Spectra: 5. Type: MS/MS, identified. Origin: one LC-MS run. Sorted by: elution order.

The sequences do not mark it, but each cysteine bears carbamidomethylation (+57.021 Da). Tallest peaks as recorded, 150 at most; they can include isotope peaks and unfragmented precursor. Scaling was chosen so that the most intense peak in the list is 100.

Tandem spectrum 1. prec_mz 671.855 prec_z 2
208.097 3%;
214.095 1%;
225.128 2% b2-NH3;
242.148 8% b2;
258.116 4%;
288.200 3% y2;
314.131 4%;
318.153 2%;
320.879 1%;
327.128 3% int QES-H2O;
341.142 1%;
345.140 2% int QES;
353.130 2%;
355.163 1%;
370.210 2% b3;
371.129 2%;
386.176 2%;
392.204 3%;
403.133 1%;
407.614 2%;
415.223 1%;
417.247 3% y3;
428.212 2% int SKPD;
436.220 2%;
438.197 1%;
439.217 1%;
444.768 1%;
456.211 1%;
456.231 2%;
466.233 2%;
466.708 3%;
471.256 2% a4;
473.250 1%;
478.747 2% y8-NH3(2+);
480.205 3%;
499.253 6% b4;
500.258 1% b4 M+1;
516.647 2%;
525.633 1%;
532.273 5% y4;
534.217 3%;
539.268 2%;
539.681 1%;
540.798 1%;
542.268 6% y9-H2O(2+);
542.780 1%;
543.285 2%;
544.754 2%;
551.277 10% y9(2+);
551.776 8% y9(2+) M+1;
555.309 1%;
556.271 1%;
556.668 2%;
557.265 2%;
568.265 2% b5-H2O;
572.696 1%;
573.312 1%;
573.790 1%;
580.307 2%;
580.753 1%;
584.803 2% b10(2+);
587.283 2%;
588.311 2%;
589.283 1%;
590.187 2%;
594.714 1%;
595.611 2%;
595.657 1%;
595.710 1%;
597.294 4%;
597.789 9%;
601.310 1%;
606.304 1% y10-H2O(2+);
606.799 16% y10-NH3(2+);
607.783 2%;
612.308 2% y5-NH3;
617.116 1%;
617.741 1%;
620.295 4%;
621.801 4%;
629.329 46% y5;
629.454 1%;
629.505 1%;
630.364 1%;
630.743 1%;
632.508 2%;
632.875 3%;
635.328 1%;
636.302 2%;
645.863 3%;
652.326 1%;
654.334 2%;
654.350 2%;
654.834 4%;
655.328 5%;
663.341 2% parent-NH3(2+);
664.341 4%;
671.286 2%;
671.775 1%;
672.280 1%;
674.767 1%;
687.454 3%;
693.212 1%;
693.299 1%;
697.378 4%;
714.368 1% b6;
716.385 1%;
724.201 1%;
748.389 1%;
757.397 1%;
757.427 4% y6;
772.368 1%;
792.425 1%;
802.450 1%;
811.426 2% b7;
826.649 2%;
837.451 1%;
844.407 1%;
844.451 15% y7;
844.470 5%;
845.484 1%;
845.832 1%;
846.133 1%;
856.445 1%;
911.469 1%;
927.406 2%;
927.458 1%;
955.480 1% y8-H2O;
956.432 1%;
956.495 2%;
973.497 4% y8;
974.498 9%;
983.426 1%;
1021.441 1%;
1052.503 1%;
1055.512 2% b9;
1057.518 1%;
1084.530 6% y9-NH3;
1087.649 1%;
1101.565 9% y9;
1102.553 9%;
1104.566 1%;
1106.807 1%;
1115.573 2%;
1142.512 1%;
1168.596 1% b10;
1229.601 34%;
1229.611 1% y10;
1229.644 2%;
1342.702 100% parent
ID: LQQESKPDELR
P(correct): 99%
Chemical formula: C56H95N17O21
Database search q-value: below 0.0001

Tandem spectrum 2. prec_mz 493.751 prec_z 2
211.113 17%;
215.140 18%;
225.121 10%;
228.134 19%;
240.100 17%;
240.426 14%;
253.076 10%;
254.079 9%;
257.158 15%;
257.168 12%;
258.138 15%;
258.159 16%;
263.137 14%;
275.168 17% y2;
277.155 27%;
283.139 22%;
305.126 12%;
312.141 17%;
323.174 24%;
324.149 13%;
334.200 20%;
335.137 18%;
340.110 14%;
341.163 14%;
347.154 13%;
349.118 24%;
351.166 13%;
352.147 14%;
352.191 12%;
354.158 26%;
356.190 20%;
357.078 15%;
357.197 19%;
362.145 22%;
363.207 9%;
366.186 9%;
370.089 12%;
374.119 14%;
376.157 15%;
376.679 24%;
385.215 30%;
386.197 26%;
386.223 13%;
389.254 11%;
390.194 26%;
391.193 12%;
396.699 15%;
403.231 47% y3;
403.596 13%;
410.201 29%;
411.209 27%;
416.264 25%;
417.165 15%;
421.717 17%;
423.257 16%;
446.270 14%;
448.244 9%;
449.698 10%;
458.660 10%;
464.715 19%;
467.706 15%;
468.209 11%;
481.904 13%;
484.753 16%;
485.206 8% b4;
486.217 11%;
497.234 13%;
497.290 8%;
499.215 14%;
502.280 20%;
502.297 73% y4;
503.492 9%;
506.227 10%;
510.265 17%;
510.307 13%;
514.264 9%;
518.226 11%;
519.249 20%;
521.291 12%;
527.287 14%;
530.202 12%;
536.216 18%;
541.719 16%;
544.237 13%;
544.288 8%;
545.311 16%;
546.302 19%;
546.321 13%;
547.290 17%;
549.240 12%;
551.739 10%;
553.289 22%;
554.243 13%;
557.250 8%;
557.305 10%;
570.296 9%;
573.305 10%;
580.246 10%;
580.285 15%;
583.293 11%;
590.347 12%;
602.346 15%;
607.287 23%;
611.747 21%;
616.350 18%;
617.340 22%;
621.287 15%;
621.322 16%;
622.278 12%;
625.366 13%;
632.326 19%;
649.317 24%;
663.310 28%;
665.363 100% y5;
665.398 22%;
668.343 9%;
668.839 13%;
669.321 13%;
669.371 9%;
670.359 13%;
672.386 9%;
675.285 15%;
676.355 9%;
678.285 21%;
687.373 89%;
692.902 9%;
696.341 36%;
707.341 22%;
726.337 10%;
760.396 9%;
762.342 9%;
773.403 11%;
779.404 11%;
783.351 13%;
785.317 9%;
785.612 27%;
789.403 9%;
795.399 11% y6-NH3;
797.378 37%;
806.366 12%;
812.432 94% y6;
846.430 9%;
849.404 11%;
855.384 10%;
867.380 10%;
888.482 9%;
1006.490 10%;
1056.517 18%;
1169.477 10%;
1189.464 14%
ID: SSFYVQQK
P(correct): 99%
Chemical formula: C45H67N11O14
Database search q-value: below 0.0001

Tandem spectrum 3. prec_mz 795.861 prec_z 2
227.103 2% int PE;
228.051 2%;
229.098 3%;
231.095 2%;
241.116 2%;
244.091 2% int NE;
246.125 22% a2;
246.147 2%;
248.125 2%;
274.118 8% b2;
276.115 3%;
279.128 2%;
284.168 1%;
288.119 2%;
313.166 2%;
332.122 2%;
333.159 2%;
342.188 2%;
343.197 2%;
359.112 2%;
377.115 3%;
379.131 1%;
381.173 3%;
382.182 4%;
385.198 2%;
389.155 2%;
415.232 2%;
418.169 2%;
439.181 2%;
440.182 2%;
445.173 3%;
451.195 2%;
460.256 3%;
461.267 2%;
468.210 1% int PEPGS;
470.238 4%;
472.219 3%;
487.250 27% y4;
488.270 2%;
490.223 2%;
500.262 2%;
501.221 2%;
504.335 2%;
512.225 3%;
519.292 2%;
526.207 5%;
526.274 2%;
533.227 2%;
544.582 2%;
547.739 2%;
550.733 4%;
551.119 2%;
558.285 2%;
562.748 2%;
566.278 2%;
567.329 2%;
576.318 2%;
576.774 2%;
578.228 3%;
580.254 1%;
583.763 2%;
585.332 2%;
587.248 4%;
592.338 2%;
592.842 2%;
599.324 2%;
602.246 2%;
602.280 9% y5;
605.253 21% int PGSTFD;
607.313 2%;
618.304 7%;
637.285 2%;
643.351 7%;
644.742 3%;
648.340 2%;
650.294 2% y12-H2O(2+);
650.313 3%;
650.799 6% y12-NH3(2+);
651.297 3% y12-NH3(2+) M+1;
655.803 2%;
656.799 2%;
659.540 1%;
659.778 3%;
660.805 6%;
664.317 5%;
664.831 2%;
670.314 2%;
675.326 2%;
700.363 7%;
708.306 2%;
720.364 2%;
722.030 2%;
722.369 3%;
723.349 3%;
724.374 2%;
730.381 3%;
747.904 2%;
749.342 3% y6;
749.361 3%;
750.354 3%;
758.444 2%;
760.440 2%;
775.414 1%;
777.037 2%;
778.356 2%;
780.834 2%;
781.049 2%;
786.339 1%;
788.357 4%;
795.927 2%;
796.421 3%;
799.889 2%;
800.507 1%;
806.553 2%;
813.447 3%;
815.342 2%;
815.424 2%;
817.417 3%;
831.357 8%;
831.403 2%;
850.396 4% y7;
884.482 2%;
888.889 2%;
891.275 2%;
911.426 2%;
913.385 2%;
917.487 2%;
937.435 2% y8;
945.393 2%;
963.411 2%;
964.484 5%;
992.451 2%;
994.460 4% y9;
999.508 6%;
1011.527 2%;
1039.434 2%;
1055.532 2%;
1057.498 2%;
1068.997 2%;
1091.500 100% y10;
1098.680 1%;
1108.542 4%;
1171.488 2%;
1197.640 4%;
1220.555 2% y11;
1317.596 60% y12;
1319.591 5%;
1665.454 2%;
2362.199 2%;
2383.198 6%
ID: CIPEPGSTFDPNEK
P(correct): 99%
Chemical formula: C68H103N17O25S
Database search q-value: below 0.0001

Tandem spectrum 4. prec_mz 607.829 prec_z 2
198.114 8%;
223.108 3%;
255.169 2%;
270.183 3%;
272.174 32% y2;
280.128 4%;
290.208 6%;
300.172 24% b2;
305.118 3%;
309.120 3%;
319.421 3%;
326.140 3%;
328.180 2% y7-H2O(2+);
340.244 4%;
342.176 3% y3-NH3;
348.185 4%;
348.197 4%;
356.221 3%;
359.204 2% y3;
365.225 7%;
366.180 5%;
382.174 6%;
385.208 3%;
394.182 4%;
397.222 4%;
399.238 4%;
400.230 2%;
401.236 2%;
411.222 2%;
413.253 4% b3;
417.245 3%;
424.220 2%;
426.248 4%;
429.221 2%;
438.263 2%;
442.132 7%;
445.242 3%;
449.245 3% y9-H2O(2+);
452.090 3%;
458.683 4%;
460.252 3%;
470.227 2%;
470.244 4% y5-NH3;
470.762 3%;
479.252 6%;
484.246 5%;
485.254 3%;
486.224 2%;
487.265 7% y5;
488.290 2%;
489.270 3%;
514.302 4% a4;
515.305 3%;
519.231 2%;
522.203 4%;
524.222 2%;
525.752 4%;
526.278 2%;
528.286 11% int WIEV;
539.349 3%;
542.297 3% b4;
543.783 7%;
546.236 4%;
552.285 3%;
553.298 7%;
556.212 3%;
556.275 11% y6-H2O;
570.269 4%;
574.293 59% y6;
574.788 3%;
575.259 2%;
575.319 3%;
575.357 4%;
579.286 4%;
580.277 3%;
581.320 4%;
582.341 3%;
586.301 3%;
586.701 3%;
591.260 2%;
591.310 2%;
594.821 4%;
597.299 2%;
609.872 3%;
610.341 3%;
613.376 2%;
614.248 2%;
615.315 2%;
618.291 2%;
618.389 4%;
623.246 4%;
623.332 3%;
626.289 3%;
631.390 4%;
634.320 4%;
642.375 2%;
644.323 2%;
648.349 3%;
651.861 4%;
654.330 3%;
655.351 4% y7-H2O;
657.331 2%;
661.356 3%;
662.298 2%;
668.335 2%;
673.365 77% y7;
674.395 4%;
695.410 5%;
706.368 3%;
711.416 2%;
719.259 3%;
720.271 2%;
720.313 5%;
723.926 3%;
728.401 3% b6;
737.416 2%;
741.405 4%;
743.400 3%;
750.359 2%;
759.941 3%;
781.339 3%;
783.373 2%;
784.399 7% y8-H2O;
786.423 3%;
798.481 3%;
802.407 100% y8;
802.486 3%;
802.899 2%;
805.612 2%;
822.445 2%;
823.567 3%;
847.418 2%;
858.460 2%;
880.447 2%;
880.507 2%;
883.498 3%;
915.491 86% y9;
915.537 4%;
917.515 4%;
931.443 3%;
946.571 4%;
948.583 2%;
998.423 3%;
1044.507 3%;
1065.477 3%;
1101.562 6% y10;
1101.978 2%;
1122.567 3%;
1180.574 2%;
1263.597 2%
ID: LWIEVSGASPR
P(correct): 99%
Chemical formula: C55H87N15O16
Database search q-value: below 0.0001

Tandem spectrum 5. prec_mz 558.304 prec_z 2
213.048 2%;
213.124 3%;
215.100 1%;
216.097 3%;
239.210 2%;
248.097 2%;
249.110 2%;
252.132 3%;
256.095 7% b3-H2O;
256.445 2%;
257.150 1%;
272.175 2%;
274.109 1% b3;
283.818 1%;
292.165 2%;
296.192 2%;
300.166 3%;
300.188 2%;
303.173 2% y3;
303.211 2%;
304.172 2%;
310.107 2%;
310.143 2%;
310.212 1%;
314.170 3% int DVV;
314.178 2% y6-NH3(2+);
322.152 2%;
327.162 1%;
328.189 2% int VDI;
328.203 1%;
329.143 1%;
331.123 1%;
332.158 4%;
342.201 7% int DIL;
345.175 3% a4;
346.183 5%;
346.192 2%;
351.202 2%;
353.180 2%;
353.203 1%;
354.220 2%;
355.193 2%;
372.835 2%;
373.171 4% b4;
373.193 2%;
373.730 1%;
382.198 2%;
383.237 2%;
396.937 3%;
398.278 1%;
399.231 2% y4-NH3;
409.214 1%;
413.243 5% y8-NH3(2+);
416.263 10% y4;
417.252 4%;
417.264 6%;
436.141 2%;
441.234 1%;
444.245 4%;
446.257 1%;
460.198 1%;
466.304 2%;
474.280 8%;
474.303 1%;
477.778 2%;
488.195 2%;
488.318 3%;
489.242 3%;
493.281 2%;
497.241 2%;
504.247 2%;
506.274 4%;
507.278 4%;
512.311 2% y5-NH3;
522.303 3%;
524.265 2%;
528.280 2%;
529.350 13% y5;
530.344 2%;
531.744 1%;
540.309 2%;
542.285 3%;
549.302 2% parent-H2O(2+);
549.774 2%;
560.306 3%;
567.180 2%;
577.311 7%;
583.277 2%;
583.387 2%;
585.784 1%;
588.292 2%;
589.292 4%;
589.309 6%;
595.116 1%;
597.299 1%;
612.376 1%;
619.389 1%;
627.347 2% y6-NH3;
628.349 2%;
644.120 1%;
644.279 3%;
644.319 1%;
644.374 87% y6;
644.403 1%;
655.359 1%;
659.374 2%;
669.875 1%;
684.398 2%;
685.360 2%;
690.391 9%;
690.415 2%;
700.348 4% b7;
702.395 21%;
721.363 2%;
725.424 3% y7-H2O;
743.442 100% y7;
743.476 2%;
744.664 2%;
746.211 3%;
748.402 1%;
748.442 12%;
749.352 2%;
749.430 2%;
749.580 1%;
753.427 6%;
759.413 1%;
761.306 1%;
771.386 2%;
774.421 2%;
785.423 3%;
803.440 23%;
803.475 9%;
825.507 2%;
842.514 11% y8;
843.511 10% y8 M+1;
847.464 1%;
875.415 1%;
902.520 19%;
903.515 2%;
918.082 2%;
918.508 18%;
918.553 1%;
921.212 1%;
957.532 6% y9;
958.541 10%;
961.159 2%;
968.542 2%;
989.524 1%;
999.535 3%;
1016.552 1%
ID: GTDVVDILAGR
P(correct): 99%
Chemical formula: C47H82N14O17
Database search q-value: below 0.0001
Another precursor seems to contribute: TNVTLDWIR, charge 2, m/z 559.30; its peaks: b2 216.097, y3 474.280, y4 589.309, y5 702.395, y6 803.440, y8 1016.552

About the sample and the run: Organism: Schizosaccharomyces pombe 927. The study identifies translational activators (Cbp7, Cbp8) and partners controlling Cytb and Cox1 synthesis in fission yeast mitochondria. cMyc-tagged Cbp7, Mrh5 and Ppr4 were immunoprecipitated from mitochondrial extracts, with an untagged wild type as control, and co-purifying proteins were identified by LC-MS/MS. Proteolysis was carried out with trypsin. Mass spectrometer used: timsTOF Pro.